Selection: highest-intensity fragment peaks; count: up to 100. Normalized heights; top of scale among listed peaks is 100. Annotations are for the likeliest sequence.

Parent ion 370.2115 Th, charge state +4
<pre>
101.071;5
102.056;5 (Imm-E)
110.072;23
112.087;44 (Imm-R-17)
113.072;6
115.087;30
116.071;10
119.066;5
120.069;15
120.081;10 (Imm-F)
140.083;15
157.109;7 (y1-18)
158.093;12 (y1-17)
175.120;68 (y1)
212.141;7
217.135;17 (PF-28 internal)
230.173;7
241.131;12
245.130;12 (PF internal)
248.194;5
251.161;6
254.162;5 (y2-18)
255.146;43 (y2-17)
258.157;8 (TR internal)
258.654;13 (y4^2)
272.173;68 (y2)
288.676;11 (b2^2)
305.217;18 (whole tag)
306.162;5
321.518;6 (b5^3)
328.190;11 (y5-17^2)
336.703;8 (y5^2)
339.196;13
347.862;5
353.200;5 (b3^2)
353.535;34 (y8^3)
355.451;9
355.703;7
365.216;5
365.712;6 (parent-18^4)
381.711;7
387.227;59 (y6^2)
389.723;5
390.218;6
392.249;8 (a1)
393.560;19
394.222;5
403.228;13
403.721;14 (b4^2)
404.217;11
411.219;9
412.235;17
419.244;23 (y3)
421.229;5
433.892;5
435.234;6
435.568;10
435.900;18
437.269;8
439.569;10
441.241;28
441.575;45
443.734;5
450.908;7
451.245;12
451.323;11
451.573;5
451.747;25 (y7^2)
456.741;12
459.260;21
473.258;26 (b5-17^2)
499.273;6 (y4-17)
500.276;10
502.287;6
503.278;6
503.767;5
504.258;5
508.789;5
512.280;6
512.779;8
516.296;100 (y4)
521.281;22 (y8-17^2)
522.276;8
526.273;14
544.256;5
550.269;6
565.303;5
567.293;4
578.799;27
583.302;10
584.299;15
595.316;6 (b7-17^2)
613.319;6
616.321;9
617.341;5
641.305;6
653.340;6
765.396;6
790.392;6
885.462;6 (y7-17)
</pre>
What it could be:
  [TMTpro]-DRETRPFPR: secure
PTMs: a TMTpro tag on the N-terminus
Molecular formula: C58[13C]7H105N19[15N]2O18
Monoisotopic mass: 1476.8122 Da
Mass error: +3.2 ppm
Explained intensity: 51%
Backbone bonds with an ion: 8 of 8
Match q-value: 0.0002
Source protein: Kinesin-like protein KIF1A (Kif1a, P33173)
Position in protein: 774-782
Organism: Mus musculus
Order not shown by the fragments: none

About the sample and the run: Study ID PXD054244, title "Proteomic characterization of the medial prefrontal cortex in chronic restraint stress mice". This one is from Mus musculus. Digestion: trypsin. Spectra were acquired on Orbitrap Fusion Lumos.